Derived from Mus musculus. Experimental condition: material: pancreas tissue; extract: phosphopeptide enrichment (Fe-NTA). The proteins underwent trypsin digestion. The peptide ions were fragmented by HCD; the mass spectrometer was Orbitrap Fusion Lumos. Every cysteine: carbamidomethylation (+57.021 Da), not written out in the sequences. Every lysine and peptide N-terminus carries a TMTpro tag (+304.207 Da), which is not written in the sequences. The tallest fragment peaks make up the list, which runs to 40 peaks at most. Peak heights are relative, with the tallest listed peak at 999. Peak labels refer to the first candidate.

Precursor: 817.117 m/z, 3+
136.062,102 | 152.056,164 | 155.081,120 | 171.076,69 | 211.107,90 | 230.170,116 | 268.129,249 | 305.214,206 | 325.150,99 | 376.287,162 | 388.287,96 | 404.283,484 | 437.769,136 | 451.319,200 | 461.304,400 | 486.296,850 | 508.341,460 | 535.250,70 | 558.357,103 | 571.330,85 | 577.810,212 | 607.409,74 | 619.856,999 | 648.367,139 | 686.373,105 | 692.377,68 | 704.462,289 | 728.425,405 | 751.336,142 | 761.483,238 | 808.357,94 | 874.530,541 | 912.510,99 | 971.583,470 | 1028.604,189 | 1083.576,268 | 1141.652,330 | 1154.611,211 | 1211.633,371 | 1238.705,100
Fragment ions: int. GP 155.081, int. P(ox)G 171.076, int. PP(ox) 211.107, int. GPP(ox) 268.129, intact tag 305.214, int. GPP(ox)G 325.150, a1 376.287, b1 404.283, y6^2 437.769, y1 451.319, b2 461.304, y7^2 486.296, y2 508.341, int. PP(ox)GPP(ox)G 535.250, b3 558.357, y9^2 571.330, y3 607.409, y10^2 619.856, y11^2 648.367, y4 704.462, b5 728.425, y5 761.483, y6 874.530, b7 912.510, y7 971.583, y8 1028.604, b9 1083.576, y9 1141.652, b10 1154.611, b11 1211.633, y10 1238.705
Best match: VGPP(ox)GPSGNAGPP(ox)GPP(ox)GPVGK
Conf.: leaning, 75%